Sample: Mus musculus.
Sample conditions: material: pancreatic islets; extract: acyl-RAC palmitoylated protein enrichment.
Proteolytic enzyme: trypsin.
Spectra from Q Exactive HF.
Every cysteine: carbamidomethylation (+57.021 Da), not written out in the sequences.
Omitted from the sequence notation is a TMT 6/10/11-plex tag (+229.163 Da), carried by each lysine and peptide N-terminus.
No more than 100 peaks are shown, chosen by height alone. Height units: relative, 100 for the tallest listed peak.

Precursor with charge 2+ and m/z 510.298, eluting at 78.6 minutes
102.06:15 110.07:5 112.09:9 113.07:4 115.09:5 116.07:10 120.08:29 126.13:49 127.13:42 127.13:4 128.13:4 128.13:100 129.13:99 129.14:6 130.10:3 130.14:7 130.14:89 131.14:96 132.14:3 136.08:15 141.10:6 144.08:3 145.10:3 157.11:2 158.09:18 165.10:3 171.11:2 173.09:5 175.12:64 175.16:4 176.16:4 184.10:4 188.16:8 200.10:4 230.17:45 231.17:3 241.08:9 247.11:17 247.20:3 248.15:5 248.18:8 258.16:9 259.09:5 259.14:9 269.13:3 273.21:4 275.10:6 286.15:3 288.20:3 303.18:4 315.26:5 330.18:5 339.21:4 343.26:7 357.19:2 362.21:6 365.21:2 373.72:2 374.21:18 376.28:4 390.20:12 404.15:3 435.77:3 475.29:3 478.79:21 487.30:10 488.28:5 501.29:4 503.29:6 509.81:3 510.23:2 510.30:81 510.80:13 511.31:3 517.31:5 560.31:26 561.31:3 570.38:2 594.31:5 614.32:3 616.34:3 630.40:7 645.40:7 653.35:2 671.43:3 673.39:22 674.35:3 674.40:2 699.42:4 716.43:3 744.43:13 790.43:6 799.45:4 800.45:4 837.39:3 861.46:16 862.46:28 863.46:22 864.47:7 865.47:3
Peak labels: 175.12: y1, 517.31: y5, 630.40: y6, 390.20: b1, 503.29: b2, 560.31: b3, 673.39: b4, 744.43: b5, 157.11: y1-H2O, 158.09: y1-NH3, 258.16: y2-H2O, 259.14: y2-NH3, 330.18: y3-NH3, 362.21: a1, 475.29: a2, 645.40: a4, 716.43: a5, 501.29: parent-H2O^2, 510.30: parent^2, 112.09: immonium R-NH3, 230.17: whole tag, 126.13: reporter, 127.13: reporter, 127.13: reporter, 128.13: reporter, 128.13: reporter, 129.13: reporter, 129.14: reporter, 130.14: reporter, 130.14: reporter, 131.14: reporter, 132.14: reporter 13C, 231.17: whole tag 13C, 510.80: parent^2 13C, 561.31: b3 13C, 674.40: b4 13C
Assignment: CLGLATR, very high, 98%
Elemental formula: C40[13C]4H79N12[15N]O12S
Stretches of unproven order: none